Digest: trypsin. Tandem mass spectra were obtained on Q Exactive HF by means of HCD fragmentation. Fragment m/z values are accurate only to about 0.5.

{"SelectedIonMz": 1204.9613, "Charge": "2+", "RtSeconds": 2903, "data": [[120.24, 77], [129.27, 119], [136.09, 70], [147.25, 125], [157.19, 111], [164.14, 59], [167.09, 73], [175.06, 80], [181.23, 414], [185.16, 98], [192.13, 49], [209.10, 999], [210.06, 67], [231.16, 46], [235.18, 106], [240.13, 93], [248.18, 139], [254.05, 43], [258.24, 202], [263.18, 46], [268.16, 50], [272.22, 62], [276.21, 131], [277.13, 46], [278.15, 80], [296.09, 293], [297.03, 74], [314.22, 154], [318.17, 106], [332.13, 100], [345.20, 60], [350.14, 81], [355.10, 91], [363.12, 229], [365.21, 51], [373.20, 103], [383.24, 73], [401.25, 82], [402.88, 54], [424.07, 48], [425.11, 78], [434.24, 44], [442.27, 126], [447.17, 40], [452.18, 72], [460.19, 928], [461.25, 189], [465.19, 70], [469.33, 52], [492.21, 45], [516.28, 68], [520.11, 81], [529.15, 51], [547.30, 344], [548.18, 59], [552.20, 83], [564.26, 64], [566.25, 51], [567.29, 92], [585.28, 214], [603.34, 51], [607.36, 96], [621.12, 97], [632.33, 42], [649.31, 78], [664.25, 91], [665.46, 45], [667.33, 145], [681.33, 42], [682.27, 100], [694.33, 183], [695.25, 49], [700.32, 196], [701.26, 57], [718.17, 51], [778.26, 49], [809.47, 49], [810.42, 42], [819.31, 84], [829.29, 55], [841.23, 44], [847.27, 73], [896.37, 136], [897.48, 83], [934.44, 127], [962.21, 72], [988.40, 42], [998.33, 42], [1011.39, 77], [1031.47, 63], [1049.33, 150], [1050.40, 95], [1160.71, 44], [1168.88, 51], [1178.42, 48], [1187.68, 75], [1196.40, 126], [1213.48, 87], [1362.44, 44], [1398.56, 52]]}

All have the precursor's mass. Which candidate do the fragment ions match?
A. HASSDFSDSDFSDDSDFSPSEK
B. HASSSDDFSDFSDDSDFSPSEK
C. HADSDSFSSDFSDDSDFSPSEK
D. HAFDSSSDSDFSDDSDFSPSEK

Choice B, HASSSDDFSDFSDDSDFSPSEK.

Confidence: secure, 99%
Marked peaks: 147.25 [y1]; 181.23 [a2]; 209.10 [b2]; 268.16 [a3]; 276.21 [y2]; 278.15 [b3-H2O]; 296.09 [b3]; 345.20 [y3-H2O]; 355.10 [a4]; 363.12 [y3]; 365.21 [b4-H2O]; 383.24 [b4]; 442.27 [a5 or y4-H2O]; 452.18 [b5-H2O]; 460.19 [y4]; 461.25 [y4 iso1]; 547.30 [y5]; 548.18 [y5 iso1]; 567.29 [b6-H2O]; 585.28 [b6]; 607.36 [y11^2+]; 682.27 [b7-H2O]; 694.33 [y6]; 695.25 [y6 iso1]; 700.32 [b7]; 701.26 [b7 iso1]; 809.47 [y7]; 819.31 [a8]; 829.29 [b8-H2O]; 847.27 [b8]; 896.37 [y8]; 897.48 [y8 iso1]; 934.44 [b9]; 1011.39 [y9]; 1031.47 [b10-H2O]; 1049.33 [b10]; 1050.40 [b10 iso1]; 1178.42 [b11-H2O]; 1196.40 [b11]; 1213.48 [y11]; 1398.56 [b13]